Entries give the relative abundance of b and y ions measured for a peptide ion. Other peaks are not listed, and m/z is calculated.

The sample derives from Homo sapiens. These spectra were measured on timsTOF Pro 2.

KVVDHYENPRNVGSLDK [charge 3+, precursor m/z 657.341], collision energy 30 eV
228.17 83 b2
436.22 100 b7(2+)
696.35 81 y12(2+)
764.88 59 y13(2+)
822.39 75 y14(2+)
854.94 86 b15(2+)
871.93 88 y15(2+)
912.46 71 b16(2+)
985.54 37 y9

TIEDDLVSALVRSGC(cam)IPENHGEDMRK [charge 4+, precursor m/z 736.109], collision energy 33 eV
344.18 41 b3
434.25 39 y3
574.24 39 b5
606.77 95 y10(2+)
687.32 15 b6
735.35 100 y6
872.40 22 y7
893.41 46 y15(2+)
913.97 56 b17(2+)
999.49 52 y17(2+)
1078.52 44 y19(2+)
1115.49 53 y9
1212.54 20 y10

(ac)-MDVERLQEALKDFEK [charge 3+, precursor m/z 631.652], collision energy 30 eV
289.09 7 b2
333.68 13 y5(2+)
337.15 22 b5(2+)
388.15 14 b3
390.22 8 y6(2+)
423.22 29 y3
425.74 21 y7(2+)
457.72 20 b7(2+)
490.26 25 y8(2+)
517.20 7 b4
522.24 31 b8(2+)
538.25 19 y4
554.29 20 y9(2+)
557.76 18 b9(2+)
610.83 12 y10(2+)
666.35 18 y5
673.30 23 b5
678.35 21 b11(2+)
688.88 39 y11(2+)
735.87 11 b12(2+)
753.40 59 y12(2+)
779.43 13 y6
786.38 16 b6
802.94 39 y13(2+)
809.40 13 b13(2+)
850.47 29 y7
860.45 100 y14(2+)
873.92 17 b14(2+)
914.44 30 b7
979.51 18 y8
1043.48 34 b8
1107.57 10 y9
1114.52 11 b9
1220.65 8 y10
1227.60 29 b10
1376.75 11 y11

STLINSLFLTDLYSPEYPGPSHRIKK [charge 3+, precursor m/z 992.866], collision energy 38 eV
302.17 80 b3
388.29 52 y3
415.26 8 b4
529.30 46 b5
591.84 76 y10(2+)
616.33 37 b6
704.89 100 y12(2+)
729.41 49 b7
886.48 86 y15(2+)
943.99 79 y16(2+)
989.57 72 b9
994.52 48 y17(2+)
1019.61 7 y9
1051.06 90 y18(2+)
1124.59 84 y19(2+)
1181.13 58 y20(2+)
1224.65 68 y21(2+)
1281.67 83 y22(2+)
1338.21 51 y23(2+)
1415.74 43 b25(2+)

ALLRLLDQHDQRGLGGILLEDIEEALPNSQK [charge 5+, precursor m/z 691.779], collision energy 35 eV
343.70 60 y6(2+)
362.20 59 y3
454.31 47 b4
476.25 42 y4
573.30 100 y5
680.48 49 b6
686.38 49 y6
743.38 23 y13(2+)
757.42 61 y7
795.51 37 b7
799.92 4 y14(2+)
843.97 30 b15(2+)
856.46 49 y15(2+)
872.48 36 b16(2+)
886.46 66 y8
923.57 49 b8
929.03 93 b17(2+)
985.57 61 b18(2+)
1015.51 30 y9
1042.11 44 b19(2+)
1060.63 12 b9
1106.63 20 b20(2+)
1164.15 39 b21(2+)
1175.65 41 b10
1220.69 42 b22(2+)
1285.21 26 b23(2+)
1385.25 24 b25(2+)

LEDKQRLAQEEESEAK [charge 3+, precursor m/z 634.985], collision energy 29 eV
358.16 55 b3
477.77 100 b8(2+)
541.80 24 b9(2+)
563.27 25 y5
614.31 51 b5
645.32 43 y11(2+)
670.84 64 b11(2+)
692.31 27 y6
709.35 5 y12(2+)
770.42 54 b6
773.40 39 y13(2+)
821.35 47 y7
830.91 31 y14(2+)
843.40 11 b14(2+)
949.41 40 y8
1020.45 31 y9
1082.60 11 b9
1211.64 40 b10